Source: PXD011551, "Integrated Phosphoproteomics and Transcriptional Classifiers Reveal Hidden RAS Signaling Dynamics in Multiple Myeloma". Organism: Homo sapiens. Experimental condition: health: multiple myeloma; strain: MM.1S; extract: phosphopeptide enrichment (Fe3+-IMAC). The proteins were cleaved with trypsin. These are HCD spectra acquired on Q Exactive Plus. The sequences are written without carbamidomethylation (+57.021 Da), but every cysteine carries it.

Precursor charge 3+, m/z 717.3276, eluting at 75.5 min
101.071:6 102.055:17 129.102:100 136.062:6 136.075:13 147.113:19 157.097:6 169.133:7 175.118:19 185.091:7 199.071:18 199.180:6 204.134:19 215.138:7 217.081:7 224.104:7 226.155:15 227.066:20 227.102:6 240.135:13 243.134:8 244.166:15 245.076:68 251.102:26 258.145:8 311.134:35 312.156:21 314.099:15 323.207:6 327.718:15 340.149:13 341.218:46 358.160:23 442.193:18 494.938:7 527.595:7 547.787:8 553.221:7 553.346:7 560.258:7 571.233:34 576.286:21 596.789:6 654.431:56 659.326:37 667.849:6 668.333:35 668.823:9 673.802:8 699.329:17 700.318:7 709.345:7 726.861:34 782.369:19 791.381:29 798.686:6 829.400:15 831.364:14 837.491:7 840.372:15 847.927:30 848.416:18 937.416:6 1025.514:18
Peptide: EDILENEDEQNS(ph)PPKKGK
Match probability: 0.99
Formula: C86H141N24O38P
Share of listed intensity explained: 45%
Backbone bonds with an ion: 7 of 17
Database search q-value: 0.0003
Source protein: Sister chromatid cohesion protein PDS5 homolog B (PDS5B, Q9NTI5)
Species: Homo sapiens
Neutral mass: 2148.961 Da
Stretches of unproven order: E1-D2, E5-D8, E9-S12, P13-K16
Ion assignments:
| m/z | ion |
|---|---|
| 101.071 | immonium Q |
| 102.055 | a1 |
| 129.102 | y1-18 |
| 147.113 | y1 |
| 204.134 | y2 |
| 217.081 | a2 |
| 227.066 | b2-18 |
| 245.076 | b2 |
| 323.207 | PPK internal |
| 327.718 | y6^2 |
| 340.149 | b3-18 |
| 358.160 | b3 |
| 596.789 | y10^2 |
| 654.431 | y6 |
| 726.861 | y13-98^2 |
| 791.381 | y14-98^2 |
| 831.364 | y14-18^2 |
| 837.491 | y8-98 |
| 840.372 | y14^2 |
| 847.927 | y15-98^2 |